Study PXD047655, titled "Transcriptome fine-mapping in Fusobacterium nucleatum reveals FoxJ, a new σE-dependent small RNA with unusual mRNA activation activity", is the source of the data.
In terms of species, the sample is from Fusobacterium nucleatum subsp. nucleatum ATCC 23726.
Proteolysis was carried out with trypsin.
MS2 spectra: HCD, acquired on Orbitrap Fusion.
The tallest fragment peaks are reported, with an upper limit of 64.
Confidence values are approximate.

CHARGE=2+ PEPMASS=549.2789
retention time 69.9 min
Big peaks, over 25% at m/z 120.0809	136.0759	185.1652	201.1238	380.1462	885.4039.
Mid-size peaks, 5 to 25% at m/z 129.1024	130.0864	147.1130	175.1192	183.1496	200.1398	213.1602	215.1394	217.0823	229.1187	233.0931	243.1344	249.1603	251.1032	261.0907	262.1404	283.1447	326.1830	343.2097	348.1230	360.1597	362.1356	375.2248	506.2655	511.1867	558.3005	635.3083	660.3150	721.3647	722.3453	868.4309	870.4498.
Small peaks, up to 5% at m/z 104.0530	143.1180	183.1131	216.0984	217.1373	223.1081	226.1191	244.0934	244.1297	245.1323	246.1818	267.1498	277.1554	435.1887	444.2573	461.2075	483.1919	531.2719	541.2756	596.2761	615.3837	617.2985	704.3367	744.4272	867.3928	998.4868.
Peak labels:
Imm-M	104.0530
y1-H2O	129.1024
y1-NH3	130.0864
Imm-Y	136.0759
y1	147.1130
a2	185.1652
internal-LD-CO	201.1238
b2	213.1602
internal-SE	217.0823
internal-ML-CO	217.1373
internal-YS-CO	223.1081
internal-LD	229.1187
internal-YS-H2O	233.0931
y2-H2O	244.1297
internal-ML	245.1323
internal-IY-CO	249.1603
internal-YS	251.1032
internal-EM	261.0907
y2	262.1404
internal-IY	277.1554
internal-SEM	348.1230
internal-MLD	360.1597
internal-YSE-H2O	362.1356
y3	375.2248
internal-YSE	380.1462
internal-SEML	461.2075
y4	506.2655
internal-YSEM	511.1867
y5-H2O	617.2985
y5	635.3083
y6-H2O	704.3367
y6	722.3453
y7-H2O	867.3928
y7	885.4039
y8	998.4868
Possible sequences:
  VIYSEMLDK, probability 99%
Calculated monoisotopic mass: 1096.5474 Da
Error: -3.8 ppm
Explained intensity: 73%
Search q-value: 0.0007
Residues whose order the peaks leave open: none